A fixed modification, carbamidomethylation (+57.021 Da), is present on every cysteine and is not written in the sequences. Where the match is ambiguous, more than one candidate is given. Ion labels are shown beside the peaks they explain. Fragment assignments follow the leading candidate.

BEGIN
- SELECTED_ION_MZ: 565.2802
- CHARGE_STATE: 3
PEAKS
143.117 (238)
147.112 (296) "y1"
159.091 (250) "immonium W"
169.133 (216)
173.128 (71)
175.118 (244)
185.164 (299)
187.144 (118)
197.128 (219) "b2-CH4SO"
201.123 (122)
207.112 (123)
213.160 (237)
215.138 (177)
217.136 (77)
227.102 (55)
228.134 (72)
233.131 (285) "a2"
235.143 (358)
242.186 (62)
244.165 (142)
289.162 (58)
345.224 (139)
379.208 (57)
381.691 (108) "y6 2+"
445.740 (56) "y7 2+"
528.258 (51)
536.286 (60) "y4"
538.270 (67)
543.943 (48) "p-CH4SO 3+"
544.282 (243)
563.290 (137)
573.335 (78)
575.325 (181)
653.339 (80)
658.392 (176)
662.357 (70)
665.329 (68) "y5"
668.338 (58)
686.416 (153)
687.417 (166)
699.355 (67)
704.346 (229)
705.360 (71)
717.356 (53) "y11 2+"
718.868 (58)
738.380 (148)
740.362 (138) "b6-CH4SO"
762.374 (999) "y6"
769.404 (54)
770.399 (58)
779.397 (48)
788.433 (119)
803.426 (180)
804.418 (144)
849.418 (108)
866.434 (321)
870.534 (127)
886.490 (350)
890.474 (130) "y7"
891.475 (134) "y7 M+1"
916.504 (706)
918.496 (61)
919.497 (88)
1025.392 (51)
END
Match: M(+15.99)LEDWIKPENFQK
ID confidence: firm
Mods: oxidation on M1; Molecular formula: C77H116N18O23S; Monoisotopic mass: 1692.8181 Da; Protein's organism: Homo sapiens; Neutral mass: 1692.819 Da; Stretches of unproven order: M1-L2, E3-I6, N10-Q12

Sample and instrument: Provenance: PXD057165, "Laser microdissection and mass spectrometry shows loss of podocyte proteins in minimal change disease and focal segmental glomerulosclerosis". The analysed material came from Homo sapiens. Recorded for this sample: material: kidney glomeruli (laser-microdissected, FFPE biopsy); clinical group: membranous nephropathy. Digestion: trypsin. Recorded on Q Exactive.